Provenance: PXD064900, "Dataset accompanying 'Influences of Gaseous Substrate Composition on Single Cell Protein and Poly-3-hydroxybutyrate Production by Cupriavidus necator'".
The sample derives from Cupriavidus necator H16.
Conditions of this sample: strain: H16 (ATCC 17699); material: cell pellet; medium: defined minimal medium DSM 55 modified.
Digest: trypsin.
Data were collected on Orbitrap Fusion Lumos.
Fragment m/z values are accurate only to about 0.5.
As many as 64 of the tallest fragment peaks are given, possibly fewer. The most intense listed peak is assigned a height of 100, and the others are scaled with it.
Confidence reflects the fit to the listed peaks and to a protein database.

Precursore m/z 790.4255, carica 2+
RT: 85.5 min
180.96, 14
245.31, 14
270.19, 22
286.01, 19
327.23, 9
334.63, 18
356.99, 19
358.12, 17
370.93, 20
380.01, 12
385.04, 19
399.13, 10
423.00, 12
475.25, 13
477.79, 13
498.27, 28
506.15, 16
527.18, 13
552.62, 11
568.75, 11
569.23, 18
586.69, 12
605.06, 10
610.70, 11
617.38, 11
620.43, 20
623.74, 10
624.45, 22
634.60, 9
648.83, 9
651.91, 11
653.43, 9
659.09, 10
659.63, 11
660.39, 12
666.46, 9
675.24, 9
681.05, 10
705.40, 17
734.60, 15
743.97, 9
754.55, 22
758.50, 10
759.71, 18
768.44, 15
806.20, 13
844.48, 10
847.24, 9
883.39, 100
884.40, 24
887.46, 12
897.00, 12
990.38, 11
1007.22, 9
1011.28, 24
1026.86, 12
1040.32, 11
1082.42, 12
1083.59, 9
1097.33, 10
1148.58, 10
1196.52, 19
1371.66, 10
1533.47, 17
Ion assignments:
mz,ion
883.39,y(9)
498.27,b(5)
1011.28,y(10)
884.40,y(9) iso1
270.19,y(2)-H2O
286.01,b(3)
385.04,b(4)
356.99,a(4)
569.23,b(6)
506.15,y(10)^2
1082.42,y(11)
1083.59,y(11) iso1
Best match: DAVVLAQPSPAGEGLR, high
Bond coverage: 5 of 15
Order not fixed by the main ion series: D1-V3, P8-R16